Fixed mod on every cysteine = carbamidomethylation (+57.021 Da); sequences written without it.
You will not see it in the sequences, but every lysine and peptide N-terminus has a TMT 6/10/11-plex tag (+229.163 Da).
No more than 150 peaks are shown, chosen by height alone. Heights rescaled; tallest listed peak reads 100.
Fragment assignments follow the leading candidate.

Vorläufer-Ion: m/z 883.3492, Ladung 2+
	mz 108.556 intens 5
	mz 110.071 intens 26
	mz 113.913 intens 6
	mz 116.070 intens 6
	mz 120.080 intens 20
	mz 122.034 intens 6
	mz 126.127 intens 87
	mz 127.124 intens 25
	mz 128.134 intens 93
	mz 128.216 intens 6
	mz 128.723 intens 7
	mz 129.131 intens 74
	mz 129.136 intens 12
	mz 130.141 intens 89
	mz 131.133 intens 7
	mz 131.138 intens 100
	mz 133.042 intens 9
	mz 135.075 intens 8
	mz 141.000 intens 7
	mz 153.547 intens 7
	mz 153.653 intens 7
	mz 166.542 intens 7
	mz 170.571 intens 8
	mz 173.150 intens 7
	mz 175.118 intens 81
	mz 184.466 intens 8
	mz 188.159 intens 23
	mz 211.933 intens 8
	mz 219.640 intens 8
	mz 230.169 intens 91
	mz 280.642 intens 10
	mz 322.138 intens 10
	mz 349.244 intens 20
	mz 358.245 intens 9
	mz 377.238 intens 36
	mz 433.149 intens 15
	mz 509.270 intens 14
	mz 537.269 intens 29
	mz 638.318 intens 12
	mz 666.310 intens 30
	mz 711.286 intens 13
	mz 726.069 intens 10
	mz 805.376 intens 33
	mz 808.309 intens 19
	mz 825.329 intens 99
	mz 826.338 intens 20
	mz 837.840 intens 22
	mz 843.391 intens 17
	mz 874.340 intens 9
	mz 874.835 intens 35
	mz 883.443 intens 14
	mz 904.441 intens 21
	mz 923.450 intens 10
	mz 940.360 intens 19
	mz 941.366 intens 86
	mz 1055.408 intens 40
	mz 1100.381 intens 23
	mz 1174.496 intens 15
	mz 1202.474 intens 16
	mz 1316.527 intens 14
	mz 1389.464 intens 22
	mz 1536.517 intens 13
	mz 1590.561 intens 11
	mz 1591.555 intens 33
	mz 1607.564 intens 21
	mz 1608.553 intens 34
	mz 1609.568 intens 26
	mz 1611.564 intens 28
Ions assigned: y1 +R 175.118; y5 711.286; y6 +N 825.329; y7 +D 940.360; y8 +C 1100.381; y10 +CE 1389.464; b1 +F 377.238; b2 +C 537.269; b3 +E 666.310; b5 +CD 941.366; b6 +N 1055.408; b7 +F 1202.474; b8 +N 1316.527; y3-NH3 433.149; y6-NH3 808.309; a1 349.244; a2 509.270; a3 638.318; p-H2O^2+ 874.340; p-NH3^2+ 874.835; Imm-F 120.080; Imm-C(cam) 133.042; tag ion 230.169; tag reporter 126.127; tag reporter 127.124; tag reporter 128.134; tag reporter 129.131; tag reporter 129.136; tag reporter 130.141; tag reporter 131.133; tag reporter 131.138; y6 isotope 826.338
Best match: FCECDNFNCDR - high
Calculated mass: 1764.6857 Da; Mass error: -1.1 ppm; Matched intensity: 72%; Protein: Integrin beta-1 (ITGB1, P53713); Protein positions: 552-562; Species: Felis catus; Precursor neutral mass: 1764.684 Da

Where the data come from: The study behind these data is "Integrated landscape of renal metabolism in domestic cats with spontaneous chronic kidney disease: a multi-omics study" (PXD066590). Sample from Felis catus. The sample: material: kidney cortex. Peptides were generated by digestion with trypsin. The mass spectrometer was Orbitrap Fusion Lumos.